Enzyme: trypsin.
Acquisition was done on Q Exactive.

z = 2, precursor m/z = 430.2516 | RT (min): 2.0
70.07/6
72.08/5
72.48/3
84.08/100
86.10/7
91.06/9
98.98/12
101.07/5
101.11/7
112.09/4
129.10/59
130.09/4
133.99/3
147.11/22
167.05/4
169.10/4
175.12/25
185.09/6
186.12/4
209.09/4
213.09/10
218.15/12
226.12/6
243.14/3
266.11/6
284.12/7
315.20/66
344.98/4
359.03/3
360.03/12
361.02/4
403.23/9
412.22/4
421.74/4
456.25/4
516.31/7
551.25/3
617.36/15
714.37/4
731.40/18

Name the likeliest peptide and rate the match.
KNTIVER 99%

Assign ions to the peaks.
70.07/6 [unassigned]
72.08/5 [imm(V)]
72.48/3 [unassigned]
84.08/100 [imm(K-NH3)]
86.10/7 [imm(L/I)]
91.06/9 [unassigned]
98.98/12 [unassigned]
101.07/5 [unassigned]
101.11/7 [a1]
112.09/4 [imm(R-NH3)]
129.10/59 [unassigned]
130.09/4 [unassigned]
133.99/3 [unassigned]
147.11/22 [unassigned]
167.05/4 [unassigned]
169.10/4 [unassigned]
175.12/25 [y1]
185.09/6 [unassigned]
186.12/4 [unassigned]
209.09/4 [unassigned]
213.09/10 [unassigned]
218.15/12 [unassigned]
226.12/6 [b2-NH3]
243.14/3 [b2]
266.11/6 [unassigned]
284.12/7 [unassigned]
315.20/66 [unassigned]
344.98/4 [unassigned]
359.03/3 [unassigned]
360.03/12 [unassigned]
361.02/4 [unassigned]
403.23/9 [y3]
412.22/4 [unassigned]
421.74/4 [prec-NH3++]
456.25/4 [unassigned]
516.31/7 [y4]
551.25/3 [unassigned]
617.36/15 [y5]
714.37/4 [y6-NH3]
731.40/18 [y6]

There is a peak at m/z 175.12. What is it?
m/z 175.12, ion y1, the last residue (R), charge 1+.

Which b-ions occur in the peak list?
b2.

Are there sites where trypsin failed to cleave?
Number missed: 1, directly after K1.

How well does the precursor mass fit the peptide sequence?
Error -4.3 ppm vs. calculated m/z 430.2534.